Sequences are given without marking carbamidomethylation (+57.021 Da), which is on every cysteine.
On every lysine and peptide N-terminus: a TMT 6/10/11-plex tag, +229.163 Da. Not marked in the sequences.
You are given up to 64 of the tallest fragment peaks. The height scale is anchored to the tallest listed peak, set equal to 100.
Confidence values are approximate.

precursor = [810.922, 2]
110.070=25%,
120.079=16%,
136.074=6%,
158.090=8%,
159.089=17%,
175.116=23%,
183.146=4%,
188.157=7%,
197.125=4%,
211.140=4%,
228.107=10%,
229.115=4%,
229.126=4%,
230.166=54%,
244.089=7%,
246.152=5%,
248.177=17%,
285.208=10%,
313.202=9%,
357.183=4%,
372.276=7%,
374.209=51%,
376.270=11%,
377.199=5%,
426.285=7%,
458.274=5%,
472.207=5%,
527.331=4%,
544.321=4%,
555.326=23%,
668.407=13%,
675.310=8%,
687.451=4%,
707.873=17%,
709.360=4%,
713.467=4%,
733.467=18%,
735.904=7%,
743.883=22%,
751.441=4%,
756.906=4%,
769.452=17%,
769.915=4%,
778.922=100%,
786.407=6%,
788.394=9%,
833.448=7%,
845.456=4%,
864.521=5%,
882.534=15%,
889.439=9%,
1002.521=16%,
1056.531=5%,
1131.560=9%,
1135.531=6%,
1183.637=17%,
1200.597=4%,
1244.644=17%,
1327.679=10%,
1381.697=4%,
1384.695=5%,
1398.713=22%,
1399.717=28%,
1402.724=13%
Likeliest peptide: M(+15.99)LEITLWDQAR
How sure: 0.99
Molecular formula: C69[13C]4H118N17[15N]O21S; Calculated mass: 1619.8544 Da; Share of listed intensity explained: 56%; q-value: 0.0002; Organism: Mus musculus; Order not fixed by the main ion series: W7-D8
Fragment matches: precursor-CH4SO++ = 778.922, intact tag = 230.166, y3 = 374.209, y1 = 175.116, b3-CH4SO = 555.326, b5-CH4SO = 769.452, imm(W) = 159.089, y10 = 1244.644, b8-CH4SO = 1183.637, y8 = 1002.521, b6-CH4SO = 882.534, b4-CH4SO = 668.407, y9 = 1131.560, y6 = 788.394, y7 = 889.439, y1-NH3 = 158.090, y5 = 675.310, b2-CH4SO = 426.285, b5 = 833.448, b1 = 377.199, y4-NH3 = 472.207, y2 = 246.152, y3-NH3 = 357.183, y2-NH3 = 229.126

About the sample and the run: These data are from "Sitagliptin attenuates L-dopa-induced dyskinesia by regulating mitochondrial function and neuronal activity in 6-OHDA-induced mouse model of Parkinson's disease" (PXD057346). Organism of origin: Mus musculus. The sample: run type: fraction series; material: striatum; mixed conditions: vehicle + L-dopa and sitagliptin + L-dopa; fraction: fraction 03. Proteins were proteolysed with trypsin. Acquisition: HCD on Orbitrap Exploris 240.